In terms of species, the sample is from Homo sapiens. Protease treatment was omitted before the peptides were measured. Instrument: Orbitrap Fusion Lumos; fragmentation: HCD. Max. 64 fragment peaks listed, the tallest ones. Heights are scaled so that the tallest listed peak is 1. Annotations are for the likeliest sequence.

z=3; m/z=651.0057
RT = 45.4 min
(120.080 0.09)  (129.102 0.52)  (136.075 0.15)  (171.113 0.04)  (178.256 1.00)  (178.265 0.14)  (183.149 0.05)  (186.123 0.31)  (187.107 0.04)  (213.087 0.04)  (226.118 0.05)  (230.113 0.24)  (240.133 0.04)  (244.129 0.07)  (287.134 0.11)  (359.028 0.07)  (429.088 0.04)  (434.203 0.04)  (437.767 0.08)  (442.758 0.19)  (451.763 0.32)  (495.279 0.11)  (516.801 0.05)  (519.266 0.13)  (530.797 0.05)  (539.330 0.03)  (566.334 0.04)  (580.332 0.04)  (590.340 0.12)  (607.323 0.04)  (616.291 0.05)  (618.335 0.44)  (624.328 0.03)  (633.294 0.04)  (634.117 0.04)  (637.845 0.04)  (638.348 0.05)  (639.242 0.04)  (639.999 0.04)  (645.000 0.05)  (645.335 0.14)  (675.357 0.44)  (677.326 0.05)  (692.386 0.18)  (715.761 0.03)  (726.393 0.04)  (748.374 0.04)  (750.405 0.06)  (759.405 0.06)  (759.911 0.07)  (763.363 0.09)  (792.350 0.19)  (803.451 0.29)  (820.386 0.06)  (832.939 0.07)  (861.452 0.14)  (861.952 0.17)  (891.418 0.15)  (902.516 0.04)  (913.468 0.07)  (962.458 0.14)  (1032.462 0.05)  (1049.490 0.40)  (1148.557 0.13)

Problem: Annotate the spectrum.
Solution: 230.113 -> y2; 287.134 -> y3; 434.203 -> y4; 677.326 -> y6; 792.350 -> y7; 891.418 -> y8; 962.458 -> y9; 1049.490 -> y10; 1148.557 -> y11; 519.266 -> b5; 618.335 -> b6; 675.357 -> b7; 803.451 -> b8; 902.516 -> b9; 451.763 -> b9++; 495.279 -> b10++; 530.797 -> b11++; 580.332 -> b12++; 637.845 -> b13++; 759.405 -> b15++; 832.939 -> b16++; 861.452 -> b17++; 213.087 -> y2-NH3; 1032.462 -> y10-NH3; 442.758 -> b9-H2O++; 750.405 -> b15-H2O++; 590.340 -> a6; 645.000 -> precursor-H2O+++; 645.335 -> precursor-NH3+++; 171.113 -> internal-AV; 186.123 -> internal-GK; 187.107 -> internal-VS; 244.129 -> internal-DK; 120.080 -> imm(F); 638.348 -> b13++ 13C; 759.911 -> b15++ 13C; 861.952 -> b17++ 13C

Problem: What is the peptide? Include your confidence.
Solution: RAGSFVGKVSAVDKDFGPN (confidence 99%)

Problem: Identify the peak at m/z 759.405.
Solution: The ion at m/z 759.405 is b15++, corresponding to the first 15 residues (RAGSFVGKVSAVDKD), charge 2+.

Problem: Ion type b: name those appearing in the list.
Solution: b5, b6, b7, b8, b9, b10, b11, b12, b13, b15, b16 and b17.

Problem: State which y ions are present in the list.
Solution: y2, y3, y4, y6, y7, y8, y9, y10 and y11.